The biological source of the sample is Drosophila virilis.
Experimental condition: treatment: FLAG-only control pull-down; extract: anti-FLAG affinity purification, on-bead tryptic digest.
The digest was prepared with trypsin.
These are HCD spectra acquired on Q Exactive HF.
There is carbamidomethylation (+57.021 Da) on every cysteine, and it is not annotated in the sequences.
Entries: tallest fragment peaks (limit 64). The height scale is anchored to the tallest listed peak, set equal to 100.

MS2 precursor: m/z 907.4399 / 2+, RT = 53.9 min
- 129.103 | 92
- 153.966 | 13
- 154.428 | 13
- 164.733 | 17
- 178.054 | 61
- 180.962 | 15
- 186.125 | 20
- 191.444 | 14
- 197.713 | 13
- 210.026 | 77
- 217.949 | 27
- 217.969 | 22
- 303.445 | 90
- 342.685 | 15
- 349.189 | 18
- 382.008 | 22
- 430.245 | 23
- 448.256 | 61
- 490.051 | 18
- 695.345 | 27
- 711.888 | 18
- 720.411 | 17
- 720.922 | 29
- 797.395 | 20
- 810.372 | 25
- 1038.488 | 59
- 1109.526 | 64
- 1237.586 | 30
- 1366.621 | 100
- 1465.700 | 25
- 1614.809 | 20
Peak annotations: int(GK) (186.125) | b3+ (349.189) | b4-H2O+ (430.245) | b4+ (448.256) | y6+ (695.345) | y14++ (797.395) | y7+ (810.372) | y9+ (1038.488) | y10+ (1109.526) | y11+ (1237.586) | y12+ (1366.621) | y13+ (1465.700)
Sequence: YGKVEQAVEDQFTSGR
Chance of being right: 99%
Competing matches: none in contention
Monoisotopic mass: 1812.8642 Da | Precursor mass error: +0.6 ppm | Bond coverage: 8 of 15 | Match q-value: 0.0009 | Order not shown by the fragments: Y1-G2, V8-E9, Q11-R16